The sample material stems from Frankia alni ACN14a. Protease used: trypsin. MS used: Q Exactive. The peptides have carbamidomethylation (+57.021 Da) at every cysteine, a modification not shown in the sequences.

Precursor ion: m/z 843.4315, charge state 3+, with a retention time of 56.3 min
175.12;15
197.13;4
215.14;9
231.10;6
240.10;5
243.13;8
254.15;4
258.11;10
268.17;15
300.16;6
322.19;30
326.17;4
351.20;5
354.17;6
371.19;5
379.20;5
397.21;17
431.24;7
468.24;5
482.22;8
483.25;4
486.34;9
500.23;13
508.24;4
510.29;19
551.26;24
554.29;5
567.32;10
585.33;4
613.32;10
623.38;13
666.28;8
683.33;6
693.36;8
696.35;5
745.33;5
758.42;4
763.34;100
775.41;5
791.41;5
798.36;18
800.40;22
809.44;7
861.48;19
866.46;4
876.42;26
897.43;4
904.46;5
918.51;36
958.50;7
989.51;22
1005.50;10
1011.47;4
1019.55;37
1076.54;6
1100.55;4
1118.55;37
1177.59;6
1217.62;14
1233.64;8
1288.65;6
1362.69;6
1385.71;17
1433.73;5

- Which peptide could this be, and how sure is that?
  EIEQIPGVTQAEDVTGPYDVIVR, almost certain

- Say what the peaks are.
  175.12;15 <y_1>
197.13;4 <?>
215.14;9 <a_2>
231.10;6 <?>
240.10;5 <?>
243.13;8 <b_2>
254.15;4 <internal PGV>
258.11;10 <?>
268.17;15 <internal IPG>
300.16;6 <?>
322.19;30 <?>
326.17;4 <?>
351.20;5 <?>
354.17;6 <b_3-H2O>
371.19;5 <internal IEQ>
379.20;5 <?>
397.21;17 <?>
431.24;7 <y_7++>
468.24;5 <?>
482.22;8 <b_4-H2O>
483.25;4 <internal PGVTQ>
486.34;9 <y_4>
500.23;13 <b_4>
508.24;4 <?>
510.29;19 <?>
551.26;24 <?>
554.29;5 <internal PGVTQA>
567.32;10 <?>
585.33;4 <a_5>
613.32;10 <b_5>
623.38;13 <?>
666.28;8 <?>
683.33;6 <?>
693.36;8 <?>
696.35;5 <?>
745.33;5 <?>
758.42;4 <?>
763.34;100 <?>
775.41;5 <?>
791.41;5 <?>
798.36;18 <?>
800.40;22 <?>
809.44;7 <?>
861.48;19 <y_7>
866.46;4 <b_8>
876.42;26 <?>
897.43;4 <?>
904.46;5 <?>
918.51;36 <y_8>
958.50;7 <y_18++>
989.51;22 <?>
1005.50;10 <?>
1011.47;4 <?>
1019.55;37 <y_9>
1076.54;6 <?>
1100.55;4 <?>
1118.55;37 <?>
1177.59;6 <?>
1217.62;14 <?>
1233.64;8 <y_11>
1288.65;6 <?>
1362.69;6 <y_12>
1385.71;17 <?>
1433.73;5 <y_13>
Likely co-fragmented peptide: GLEPAVELLPDGGDFR, 2+, precursor 842.93. Ions: b_3 = 300.16 | y_2 = 322.19 | b_4 = 397.21 | b_5 = 468.24 | y_5 = 551.26 | b_6 = 567.32 | y_6 = 666.28 | b_7 = 696.35 | y_7 = 763.34 | b_8 = 809.44 | y_8 = 876.42 | y_9 = 989.51 | y_10 = 1118.55 | y_11 = 1217.62 | y_12 = 1288.65 | y_13 = 1385.71